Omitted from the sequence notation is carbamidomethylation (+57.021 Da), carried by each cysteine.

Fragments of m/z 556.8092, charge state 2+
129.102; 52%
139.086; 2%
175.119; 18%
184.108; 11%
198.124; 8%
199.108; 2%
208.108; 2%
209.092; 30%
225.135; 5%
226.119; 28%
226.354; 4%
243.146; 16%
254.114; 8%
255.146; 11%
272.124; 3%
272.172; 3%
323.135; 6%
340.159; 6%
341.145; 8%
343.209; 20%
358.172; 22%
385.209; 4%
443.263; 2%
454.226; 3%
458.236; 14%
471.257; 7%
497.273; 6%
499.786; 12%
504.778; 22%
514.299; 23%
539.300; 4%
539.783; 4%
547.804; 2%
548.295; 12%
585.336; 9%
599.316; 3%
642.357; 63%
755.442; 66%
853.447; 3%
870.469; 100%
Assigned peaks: 175.119 -> y1; 497.273 -> y4-NH3; 499.786 -> y8^2; 514.299 -> y4; 547.804 -> precursor-H2O^2; 548.295 -> precursor-NH3^2; 599.316 -> b5
Potential peptides:
1. NEIKNPEIR, probability 0.55
Neutral mass: 1111.604 Da

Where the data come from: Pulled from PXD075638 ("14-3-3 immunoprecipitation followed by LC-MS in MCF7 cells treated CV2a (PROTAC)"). The origin of the sample is Homo sapiens. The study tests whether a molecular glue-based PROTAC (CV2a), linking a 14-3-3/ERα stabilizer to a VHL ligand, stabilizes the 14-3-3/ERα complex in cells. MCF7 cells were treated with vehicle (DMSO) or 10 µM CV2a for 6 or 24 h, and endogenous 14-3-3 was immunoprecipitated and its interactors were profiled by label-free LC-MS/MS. Experimental condition: strain: MCF7; material: cells; extract: pan-14-3-3 immunoprecipitation. The enzyme used for digestion was trypsin. Spectra were recorded on Orbitrap Exploris 480 using HCD fragmentation.